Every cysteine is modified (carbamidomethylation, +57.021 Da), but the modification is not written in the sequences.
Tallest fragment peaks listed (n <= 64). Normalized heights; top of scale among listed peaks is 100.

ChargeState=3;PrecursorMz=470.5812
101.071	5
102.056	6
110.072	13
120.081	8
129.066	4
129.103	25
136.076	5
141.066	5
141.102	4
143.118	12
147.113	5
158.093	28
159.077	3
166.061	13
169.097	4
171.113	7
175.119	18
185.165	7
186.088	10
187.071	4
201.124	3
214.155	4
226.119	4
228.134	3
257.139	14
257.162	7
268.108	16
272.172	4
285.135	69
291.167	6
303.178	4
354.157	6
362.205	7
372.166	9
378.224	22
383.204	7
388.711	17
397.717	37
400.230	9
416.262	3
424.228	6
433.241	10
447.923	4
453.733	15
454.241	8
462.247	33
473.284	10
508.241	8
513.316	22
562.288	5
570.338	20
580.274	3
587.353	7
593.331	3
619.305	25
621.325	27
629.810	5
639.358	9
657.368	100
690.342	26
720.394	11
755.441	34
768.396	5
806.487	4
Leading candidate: KTDYLVAGEAAGSK
Posterior probability: 0.99
Precursor error: +1.4 ppm
Bond coverage: 9 of 13
Residues the ladder does not order: K1-Y4, G12-S13
Marked peaks:
101.071	5 unknown
102.056	6 imm(E)
110.072	13 unknown
120.081	8 unknown
129.066	4 unknown
129.103	25 y1-18
136.076	5 imm(Y)
141.066	5 unknown
141.102	4 unknown
143.118	12 unknown
147.113	5 y1
158.093	28 unknown
159.077	3 unknown
166.061	13 unknown
169.097	4 unknown
171.113	7 unknown
175.119	18 unknown
185.165	7 unknown
186.088	10 unknown
187.071	4 unknown
201.124	3 unknown
214.155	4 unknown
226.119	4 unknown
228.134	3 unknown
257.139	14 unknown
257.162	7 unknown
268.108	16 unknown
272.172	4 unknown
285.135	69 unknown
291.167	6 y3
303.178	4 unknown
354.157	6 unknown
362.205	7 y4
372.166	9 unknown
378.224	22 unknown
383.204	7 unknown
388.711	17 unknown
397.717	37 unknown
400.230	9 unknown
416.262	3 unknown
424.228	6 unknown
433.241	10 y5
447.923	4 unknown
453.733	15 unknown
454.241	8 unknown
462.247	33 unknown
473.284	10 unknown
508.241	8 b4
513.316	22 unknown
562.288	5 y6
570.338	20 unknown
580.274	3 unknown
587.353	7 unknown
593.331	3 a5
619.305	25 y7
621.325	27 b5
629.810	5 unknown
639.358	9 unknown
657.368	100 unknown
690.342	26 y8
720.394	11 b6
755.441	34 unknown
768.396	5 unknown
806.487	4 unknown

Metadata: The sample: organism: Synechococcus; treatment: cyanophage infection. Cleavage enzyme: trypsin. Fragmentation was carried out by HCD, with Q Exactive as the instrument.